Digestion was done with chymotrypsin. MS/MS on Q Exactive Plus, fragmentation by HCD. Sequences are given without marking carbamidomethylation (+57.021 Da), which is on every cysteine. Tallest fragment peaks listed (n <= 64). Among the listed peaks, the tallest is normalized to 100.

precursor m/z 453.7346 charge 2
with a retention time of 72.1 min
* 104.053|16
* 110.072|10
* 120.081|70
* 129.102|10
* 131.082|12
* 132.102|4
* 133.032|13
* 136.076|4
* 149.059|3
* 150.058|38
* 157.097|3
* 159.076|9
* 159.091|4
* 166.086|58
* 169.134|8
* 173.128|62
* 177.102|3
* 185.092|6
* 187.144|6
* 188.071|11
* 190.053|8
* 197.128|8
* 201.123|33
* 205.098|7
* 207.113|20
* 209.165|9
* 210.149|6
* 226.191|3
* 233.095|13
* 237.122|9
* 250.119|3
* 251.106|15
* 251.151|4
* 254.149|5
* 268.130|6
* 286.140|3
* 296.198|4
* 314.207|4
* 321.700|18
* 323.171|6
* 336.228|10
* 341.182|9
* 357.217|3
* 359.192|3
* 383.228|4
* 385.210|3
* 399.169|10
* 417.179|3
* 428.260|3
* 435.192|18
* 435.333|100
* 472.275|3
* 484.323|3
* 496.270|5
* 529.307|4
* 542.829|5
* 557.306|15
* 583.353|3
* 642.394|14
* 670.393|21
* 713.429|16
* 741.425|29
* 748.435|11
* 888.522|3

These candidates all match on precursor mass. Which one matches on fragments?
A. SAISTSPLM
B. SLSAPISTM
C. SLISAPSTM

Select C (SLISAPSTM). The matched b and y ions number 3 for A, 4 for B and 6 for C.

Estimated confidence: 0.99
Annotated peaks: 104.05 Imm-M; 150.06 y1; 173.13 a2; 201.12 b2; 233.10 y2-H2O; 251.11 y2; 268.13 internal PST-H2O; 286.14 internal PST; 296.20 b3-H2O; 314.21 b3; 383.23 b4-H2O; 417.18 y4-H2O; 435.19 y4; 472.28 b5